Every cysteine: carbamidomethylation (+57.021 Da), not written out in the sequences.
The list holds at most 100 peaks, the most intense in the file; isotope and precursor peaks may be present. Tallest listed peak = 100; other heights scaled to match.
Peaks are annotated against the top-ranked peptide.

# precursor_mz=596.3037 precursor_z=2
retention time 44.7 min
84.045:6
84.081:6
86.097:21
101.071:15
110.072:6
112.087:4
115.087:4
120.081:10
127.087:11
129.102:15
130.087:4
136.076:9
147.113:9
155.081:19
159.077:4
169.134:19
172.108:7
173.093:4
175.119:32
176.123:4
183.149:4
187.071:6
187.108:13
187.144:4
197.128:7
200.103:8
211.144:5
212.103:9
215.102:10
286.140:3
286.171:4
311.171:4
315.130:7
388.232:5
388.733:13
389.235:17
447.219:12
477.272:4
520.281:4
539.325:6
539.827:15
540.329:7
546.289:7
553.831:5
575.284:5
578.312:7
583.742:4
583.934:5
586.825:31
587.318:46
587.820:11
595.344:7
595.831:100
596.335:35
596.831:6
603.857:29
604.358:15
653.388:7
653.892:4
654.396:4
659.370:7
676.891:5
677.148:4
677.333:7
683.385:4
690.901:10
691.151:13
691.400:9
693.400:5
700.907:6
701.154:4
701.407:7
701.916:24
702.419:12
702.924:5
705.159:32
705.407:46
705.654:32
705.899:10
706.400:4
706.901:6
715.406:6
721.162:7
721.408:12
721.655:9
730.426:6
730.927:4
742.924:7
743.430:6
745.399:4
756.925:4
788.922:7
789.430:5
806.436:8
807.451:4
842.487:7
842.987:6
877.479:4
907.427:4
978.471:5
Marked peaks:
147.113	y1 +K
447.219	y4 +GQD
546.289	y5 +V
659.370	y6 +L
806.436	y7 +F
877.479	y8 +A
187.071	b2 +AD
315.130	b3 +Q
745.399	b7
129.102	y1-H2O
130.087	y1-NH3
159.077	a2
84.045	Q-NH3 immonium
84.081	K-NH3 immonium
86.097	L/I immonium
101.071	Q immonium
120.081	F immonium
Best match: ADQAFLVGQDK (90%)
Modified residues: none | Precursor error: -0.3 ppm | Matched intensity: 14% | Cleavages seen: 7 of 10 | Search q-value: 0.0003 | Protein match: Pyruvate carboxylase (PYC, D8LCR8) | Species: Ectocarpus siliculosus | Observed mass: 1190.593 Da | Order not fixed by the main ion series: A1-D2, G8-D10

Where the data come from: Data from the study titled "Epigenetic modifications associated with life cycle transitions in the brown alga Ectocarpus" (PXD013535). Organism of origin: Ectocarpus siliculosus. Conditions of this sample: strain: Ec32; material: histones from isolated nuclei; extract: acid-extracted histones, SDS-PAGE gel band, protease digest. Digest: trypsin. Note that the data were acquired on Q Exactive HF-X with HCD fragmentation.